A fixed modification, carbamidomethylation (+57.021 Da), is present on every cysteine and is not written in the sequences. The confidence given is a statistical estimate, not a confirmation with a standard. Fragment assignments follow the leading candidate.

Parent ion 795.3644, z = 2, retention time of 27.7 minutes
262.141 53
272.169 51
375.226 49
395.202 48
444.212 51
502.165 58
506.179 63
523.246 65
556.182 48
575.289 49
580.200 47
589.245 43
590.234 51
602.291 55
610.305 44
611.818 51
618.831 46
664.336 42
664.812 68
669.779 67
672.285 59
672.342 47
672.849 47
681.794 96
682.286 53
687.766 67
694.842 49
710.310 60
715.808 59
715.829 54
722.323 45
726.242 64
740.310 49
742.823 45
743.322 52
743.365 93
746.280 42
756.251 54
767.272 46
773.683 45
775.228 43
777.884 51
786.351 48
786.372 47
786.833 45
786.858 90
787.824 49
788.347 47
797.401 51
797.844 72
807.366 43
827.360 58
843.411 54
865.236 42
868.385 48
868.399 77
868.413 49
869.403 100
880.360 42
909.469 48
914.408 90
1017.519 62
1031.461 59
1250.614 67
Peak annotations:
m/z 1017.519: y8
m/z 743.365: y6-NH3
m/z 664.336: y11-H2O(2+)
m/z 664.812: y11-NH3(2+)
m/z 722.323: y12-NH3(2+)
m/z 556.182: b5-NH3
m/z 786.372: precursor-H2O(2+)
m/z 786.858: precursor-NH3(2+)
Candidates, best first: {"EDQEAEKLEDDIR": "60%"}
Measured neutral mass: 1588.714 Da

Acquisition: The specimen is from Homo sapiens. Proteomic and phosphoproteomic profiling of esophagogastric junction adenocarcinoma tumors and paired normal adjacent tissues from patients. The design supports tumor versus normal adjacent tissue comparisons and comparison of proteomic subtypes among tumors. The sample: material: esophagogastric junction tissue. Proteins were digested with trypsin. The spectra were recorded on autoflex.